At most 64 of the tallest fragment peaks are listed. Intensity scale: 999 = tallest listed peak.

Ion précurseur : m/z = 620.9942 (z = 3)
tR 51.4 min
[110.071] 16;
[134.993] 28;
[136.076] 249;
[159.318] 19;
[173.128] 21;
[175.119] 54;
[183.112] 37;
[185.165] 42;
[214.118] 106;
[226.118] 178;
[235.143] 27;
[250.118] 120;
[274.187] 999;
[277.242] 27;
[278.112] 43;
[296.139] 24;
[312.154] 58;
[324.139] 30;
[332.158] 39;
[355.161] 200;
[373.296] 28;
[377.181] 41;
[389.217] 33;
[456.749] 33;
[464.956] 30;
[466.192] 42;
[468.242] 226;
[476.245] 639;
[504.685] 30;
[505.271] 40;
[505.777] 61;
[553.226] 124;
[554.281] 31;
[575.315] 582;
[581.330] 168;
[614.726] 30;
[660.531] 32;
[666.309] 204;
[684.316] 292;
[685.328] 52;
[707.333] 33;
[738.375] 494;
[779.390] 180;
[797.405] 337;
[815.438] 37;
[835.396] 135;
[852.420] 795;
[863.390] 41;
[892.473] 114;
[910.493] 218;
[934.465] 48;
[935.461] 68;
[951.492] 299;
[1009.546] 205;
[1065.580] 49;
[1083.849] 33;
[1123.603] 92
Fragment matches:
y1 +R	175.119
y2 +V	274.187
y3 +D	389.217
y4 +S	476.245
y5 +V	575.315
y6 +Y	738.375
y7 +N	852.420
y8 +V	951.492
b6	684.316
b7 +L	797.405
b8 +L	910.493
b9 +V	1009.546
b10 +N	1123.603
y7-NH3	835.396
y8-NH3	934.465
b2-H2O	183.112
b3-H2O	312.154
b6-H2O	666.309
b7-H2O	779.390
b8-H2O	892.473
a2	173.128
int(VN)	214.118
int(PQ)	226.118
int(NY-CO)	250.118
int(NY)	278.112
int(EPQ)	355.161
int(VNY)	377.181
int(PQEL)	468.242
int(PQELL)	581.330
Imm-Y	136.076
Candidates, best first: {"LSEPQELLVNYVSDVR": "very strong"}
Formula: C82H133N21O28
Error: -1.1 ppm
Share of listed intensity explained: 87%
Bonds covered: 10 of 15
Source protein: Cell surface glycoprotein MUC18 (MCAM, P43121)
Position in protein: 332-347
Order not shown by the fragments: L1-E6

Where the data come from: Organism of origin: Homo sapiens. Fragmentation method: HCD.